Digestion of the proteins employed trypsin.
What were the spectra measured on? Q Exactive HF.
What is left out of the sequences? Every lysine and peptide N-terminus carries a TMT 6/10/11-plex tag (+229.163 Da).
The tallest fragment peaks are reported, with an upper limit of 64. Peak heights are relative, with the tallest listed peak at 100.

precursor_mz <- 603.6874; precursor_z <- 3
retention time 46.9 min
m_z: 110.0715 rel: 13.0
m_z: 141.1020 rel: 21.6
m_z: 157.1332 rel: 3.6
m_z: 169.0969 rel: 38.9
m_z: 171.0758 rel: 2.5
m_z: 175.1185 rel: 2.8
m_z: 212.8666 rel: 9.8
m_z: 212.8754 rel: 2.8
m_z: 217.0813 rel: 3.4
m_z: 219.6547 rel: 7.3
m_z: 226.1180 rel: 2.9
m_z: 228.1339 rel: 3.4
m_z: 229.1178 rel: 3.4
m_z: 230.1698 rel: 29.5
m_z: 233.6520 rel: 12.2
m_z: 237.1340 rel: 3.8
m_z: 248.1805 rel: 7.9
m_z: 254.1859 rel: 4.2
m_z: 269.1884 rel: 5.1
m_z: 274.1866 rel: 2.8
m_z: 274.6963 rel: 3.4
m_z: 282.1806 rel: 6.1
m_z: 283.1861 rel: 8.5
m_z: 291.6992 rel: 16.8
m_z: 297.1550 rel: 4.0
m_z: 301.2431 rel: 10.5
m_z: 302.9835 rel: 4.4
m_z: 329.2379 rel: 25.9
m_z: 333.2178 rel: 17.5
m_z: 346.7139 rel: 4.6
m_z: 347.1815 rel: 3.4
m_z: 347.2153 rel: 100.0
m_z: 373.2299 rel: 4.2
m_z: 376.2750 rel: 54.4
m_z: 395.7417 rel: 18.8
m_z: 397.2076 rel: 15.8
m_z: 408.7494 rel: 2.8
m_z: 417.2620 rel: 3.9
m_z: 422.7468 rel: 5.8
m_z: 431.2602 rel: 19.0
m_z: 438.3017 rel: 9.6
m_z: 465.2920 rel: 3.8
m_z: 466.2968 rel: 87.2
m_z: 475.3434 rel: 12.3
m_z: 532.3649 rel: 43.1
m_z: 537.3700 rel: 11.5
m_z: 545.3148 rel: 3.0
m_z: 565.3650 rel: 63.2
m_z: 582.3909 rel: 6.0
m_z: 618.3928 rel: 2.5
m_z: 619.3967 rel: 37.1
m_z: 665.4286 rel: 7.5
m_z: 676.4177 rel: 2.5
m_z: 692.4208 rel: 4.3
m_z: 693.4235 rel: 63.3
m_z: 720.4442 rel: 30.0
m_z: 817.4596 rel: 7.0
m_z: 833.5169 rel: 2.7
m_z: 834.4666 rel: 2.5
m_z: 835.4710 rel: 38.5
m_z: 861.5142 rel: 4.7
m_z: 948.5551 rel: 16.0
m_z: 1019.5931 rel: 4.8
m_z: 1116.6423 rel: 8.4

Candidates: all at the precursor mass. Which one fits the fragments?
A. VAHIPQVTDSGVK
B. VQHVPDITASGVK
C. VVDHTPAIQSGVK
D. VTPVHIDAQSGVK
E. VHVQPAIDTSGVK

E, which is VHVQPAIDTSGVK.

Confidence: 0.99
Ions assigned: imm. H 110.0715, internal PA-CO 141.1020, internal PA 169.0969, internal DT 217.0813, internal QP 226.1180, internal VQ 228.1339, internal ID 229.1178, tag ion 230.1698, b(2)²⁺ 233.6520, internal HV 237.1340, internal PAI 282.1806, b(3)²⁺ 283.1861, internal QPA 297.1550, a(1) 301.2431, b(1) 329.2379, b(4)²⁺ 347.2153, y(1) 376.2750, b(5)²⁺ 395.7417, internal PAID 397.2076, b(6)-NH3²⁺ 422.7468, b(6)²⁺ 431.2602, a(2) 438.3017, b(2) 466.2968, y(2) 475.3434, y(3) 532.3649, a(3) 537.3700, b(8)²⁺ 545.3148, b(3) 565.3650, y(4) 619.3967, a(4) 665.4286, b(4) 693.4235, y(5) 720.4442, y(6)-H2O 817.4596, a(6) 833.5169, y(6) 835.4710, b(6) 861.5142, y(7) 948.5551, y(8) 1019.5931, y(9) 1116.6423